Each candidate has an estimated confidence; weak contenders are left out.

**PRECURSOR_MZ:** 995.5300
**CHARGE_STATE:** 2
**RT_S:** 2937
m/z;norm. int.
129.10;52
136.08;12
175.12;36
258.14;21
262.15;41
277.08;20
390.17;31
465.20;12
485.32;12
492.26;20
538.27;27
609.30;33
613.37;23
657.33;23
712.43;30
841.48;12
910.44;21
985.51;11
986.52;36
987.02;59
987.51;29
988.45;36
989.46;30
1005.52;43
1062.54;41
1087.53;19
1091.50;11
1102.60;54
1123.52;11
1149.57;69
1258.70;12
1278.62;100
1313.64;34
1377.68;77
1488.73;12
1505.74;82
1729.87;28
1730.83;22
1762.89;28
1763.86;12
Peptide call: KVGSIQVESGPWLAFESR
Estimated confidence: almost certain
Formula: C90H140N24O27
Mass error: +6.8 ppm
Intensity explained: 63%
What each peak is: {"175.12": "y1", "258.14": "int GSI", "262.15": "y2", "485.32": "b5", "538.27": "y4", "609.30": "y5", "613.37": "b6", "712.43": "b7", "841.48": "b8", "986.52": "precursor-18(2+)", "987.02": "precursor-17(2+)", "987.51": "y8-18", "1005.52": "y8", "1062.54": "y9", "1149.57": "y10", "1278.62": "y11", "1377.68": "y12", "1488.73": "y13-17", "1505.74": "y13", "1762.89": "y16"}

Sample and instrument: Sample source (organism): Homo sapiens. Tandem mass spectra were obtained by HCD.